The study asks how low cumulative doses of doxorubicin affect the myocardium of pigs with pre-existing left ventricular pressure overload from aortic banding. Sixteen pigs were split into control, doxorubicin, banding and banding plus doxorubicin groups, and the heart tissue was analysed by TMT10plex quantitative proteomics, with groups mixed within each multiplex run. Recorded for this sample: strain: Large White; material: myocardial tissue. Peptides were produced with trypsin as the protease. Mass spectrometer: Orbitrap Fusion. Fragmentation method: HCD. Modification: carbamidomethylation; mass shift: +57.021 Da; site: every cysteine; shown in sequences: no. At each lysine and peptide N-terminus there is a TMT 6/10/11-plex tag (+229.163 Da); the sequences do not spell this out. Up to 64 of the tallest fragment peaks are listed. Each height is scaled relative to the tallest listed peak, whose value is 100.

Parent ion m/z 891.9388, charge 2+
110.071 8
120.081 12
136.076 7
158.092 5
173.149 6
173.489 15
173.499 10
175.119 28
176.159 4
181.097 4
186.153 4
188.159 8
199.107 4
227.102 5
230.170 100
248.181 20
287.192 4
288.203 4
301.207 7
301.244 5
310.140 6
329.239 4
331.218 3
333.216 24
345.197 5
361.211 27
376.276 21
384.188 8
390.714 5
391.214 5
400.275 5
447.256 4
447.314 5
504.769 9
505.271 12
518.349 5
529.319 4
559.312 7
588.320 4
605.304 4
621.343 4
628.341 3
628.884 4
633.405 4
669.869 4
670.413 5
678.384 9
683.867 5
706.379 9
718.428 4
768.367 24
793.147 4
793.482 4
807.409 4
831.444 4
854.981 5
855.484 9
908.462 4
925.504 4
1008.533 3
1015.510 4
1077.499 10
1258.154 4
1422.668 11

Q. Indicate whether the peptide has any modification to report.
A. No.

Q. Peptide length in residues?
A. Residue count: 13.

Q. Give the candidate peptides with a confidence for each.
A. MPTFPPDYGFPER (prob. 99%)

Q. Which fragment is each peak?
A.
whole tag: 230.170
y1: 175.119
b1: 361.211
a1: 333.216
y6: 768.367
imm. F: 120.081
y12: 1422.668
y9: 1077.499
b4: 706.379
a4: 678.384
y3-NH3: 384.188
imm. Y: 136.076
b3: 559.312
internal-PPD: 310.140
y1-NH3: 158.092
b7: 1015.510
y5: 605.304

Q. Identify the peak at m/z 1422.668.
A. The peak at m/z 1422.668 belongs to y12, i.e. the last 12 residues (PTFPPDYGFPER), charge 1+.